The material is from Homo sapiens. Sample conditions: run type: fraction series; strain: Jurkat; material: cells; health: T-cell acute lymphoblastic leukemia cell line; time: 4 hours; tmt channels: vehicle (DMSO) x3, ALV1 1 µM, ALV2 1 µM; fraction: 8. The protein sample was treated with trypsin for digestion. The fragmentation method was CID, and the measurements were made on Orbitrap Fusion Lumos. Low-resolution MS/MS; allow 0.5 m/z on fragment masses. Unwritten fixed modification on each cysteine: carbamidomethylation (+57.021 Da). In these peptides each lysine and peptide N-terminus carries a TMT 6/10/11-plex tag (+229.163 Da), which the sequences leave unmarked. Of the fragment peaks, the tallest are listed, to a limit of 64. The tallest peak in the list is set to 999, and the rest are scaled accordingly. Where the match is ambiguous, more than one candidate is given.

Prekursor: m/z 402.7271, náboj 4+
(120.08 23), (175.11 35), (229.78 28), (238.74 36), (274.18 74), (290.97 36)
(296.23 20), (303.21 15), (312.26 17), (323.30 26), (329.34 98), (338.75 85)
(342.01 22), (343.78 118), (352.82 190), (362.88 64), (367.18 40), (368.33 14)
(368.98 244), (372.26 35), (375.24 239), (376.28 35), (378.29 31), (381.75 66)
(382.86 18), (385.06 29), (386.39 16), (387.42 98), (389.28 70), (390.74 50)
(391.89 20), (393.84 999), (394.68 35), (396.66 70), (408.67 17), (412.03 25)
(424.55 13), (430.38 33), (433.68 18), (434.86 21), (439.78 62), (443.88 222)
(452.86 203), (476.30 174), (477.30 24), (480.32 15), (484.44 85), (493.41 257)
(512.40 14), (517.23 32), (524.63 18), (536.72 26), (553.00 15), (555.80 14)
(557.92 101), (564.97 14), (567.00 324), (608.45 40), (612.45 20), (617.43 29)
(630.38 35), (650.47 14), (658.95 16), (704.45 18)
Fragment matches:
567.00 → b8++
493.41 → b7++
375.24 → y3
443.88 → y8-H2O++
452.86 → y8++
352.82 → b4++
476.30 → y4
557.92 → b8-H2O++
329.34 → b7+++
484.44 → b7-H2O++
274.18 → y2
367.18 → b1
376.28 → y3 M+1
175.11 → y1
617.43 → b9++
477.30 → y4 M+1
120.08 → F immonium
368.33 → b1 M+1
Sequence: HLSHPPSFTTVR
Estimated probability: 0.99
Not ruled out: none close
PTMs: only the fixed ones; Formula: C70[13C]4H115N20[15N]O19; Theoretical neutral mass: 1606.8783 Da; Intensity explained: 44%; Protein match: tRNA (cytosine(72)-C(5))-methyltransferase NSUN6 (NSUN6, Q8TEA1); Precursor neutral mass: 1606.879 Da; Stretches of unproven order: L2-H4, P5-S7